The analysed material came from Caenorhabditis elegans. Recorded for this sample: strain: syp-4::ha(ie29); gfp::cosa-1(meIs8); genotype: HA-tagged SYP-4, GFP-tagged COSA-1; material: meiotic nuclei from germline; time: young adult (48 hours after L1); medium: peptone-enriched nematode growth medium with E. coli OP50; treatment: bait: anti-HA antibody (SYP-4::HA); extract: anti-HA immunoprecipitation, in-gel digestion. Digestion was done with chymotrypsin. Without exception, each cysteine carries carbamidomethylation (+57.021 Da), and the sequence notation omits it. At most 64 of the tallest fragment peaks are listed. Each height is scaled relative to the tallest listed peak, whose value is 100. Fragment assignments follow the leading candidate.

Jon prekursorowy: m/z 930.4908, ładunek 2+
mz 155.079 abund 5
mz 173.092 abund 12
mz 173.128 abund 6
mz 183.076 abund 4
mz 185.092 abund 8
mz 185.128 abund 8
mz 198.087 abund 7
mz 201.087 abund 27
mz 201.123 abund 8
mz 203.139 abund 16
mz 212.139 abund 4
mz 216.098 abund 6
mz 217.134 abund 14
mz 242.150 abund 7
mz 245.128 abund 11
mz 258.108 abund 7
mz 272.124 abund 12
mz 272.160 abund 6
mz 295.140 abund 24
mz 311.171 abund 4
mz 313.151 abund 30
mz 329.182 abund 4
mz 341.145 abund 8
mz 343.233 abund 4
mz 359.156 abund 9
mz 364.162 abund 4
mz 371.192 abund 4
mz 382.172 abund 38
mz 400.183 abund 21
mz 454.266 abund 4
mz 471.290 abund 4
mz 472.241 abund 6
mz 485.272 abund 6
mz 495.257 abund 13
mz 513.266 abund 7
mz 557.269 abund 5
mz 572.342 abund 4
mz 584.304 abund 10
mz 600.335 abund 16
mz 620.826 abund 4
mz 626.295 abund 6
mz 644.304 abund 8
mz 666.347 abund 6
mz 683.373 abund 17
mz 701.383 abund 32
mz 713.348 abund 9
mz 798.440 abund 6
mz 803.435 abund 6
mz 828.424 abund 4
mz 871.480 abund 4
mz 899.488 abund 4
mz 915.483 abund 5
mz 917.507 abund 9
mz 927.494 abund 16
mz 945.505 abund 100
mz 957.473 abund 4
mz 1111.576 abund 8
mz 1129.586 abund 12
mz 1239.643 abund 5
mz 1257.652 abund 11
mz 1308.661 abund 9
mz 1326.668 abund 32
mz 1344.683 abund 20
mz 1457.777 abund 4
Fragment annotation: y2 +AL at 203.139 | y9 at 915.483 | b3 +KTI at 343.233 | b4 +Q at 471.290 | b5 +E at 600.335 | b6 +T at 701.383 | b7 +P at 798.440 | b8 +F at 945.505 | b10 +PS at 1129.586 | b11 +Q at 1257.652 | b12 +S at 1344.683 | b13 +I at 1457.777 | y2-H2O at 185.128 | b2-H2O at 212.139 | b4-NH3 at 454.266 | b6-H2O at 683.373 | b8-H2O at 927.494 | b9-NH3(2+) at 513.266 | b10-H2O at 1111.576 | b11-H2O at 1239.643 | b12-H2O at 1326.668 | a5 at 572.342 | a8 at 917.507 | AE-CO internal at 173.092 | SI-CO internal at 173.128 | AE-H2O internal at 183.076 | PS internal at 185.092 | SQ-H2O internal at 198.087 | AE internal at 201.087 | SI internal at 201.123 | SQ internal at 216.098 | PF-CO internal at 217.134 | IQ internal at 242.150 | PF internal at 245.128 | QE internal at 258.108 | AEA internal at 272.124 | SIA internal at 272.160 | PSQ-H2O internal at 295.140 | QSI-H2O internal at 311.171 | PSQ internal at 313.151 | QSI internal at 329.182 | QET-H2O internal at 341.145 | QET internal at 359.156 | IQE internal at 371.192 | PSQS internal at 400.183 | TIQE internal at 472.241 | PFPSQ internal at 557.269 | PSQSIA internal at 584.304 | PFPSQS internal at 644.304
Top hit: KTIQETPFPSQSIAEAL (0.99)
Explained intensity: 83%
Cleavages seen: 11 of 16
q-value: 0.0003
From protein: Vitellogenin-2 (vit-2, P05690)
Residues: 424-440
Species: Caenorhabditis elegans
Measured neutral mass: 1858.967 Da
Order not shown by the fragments: K1-I3, P9-S10, A14-E15, A16-L17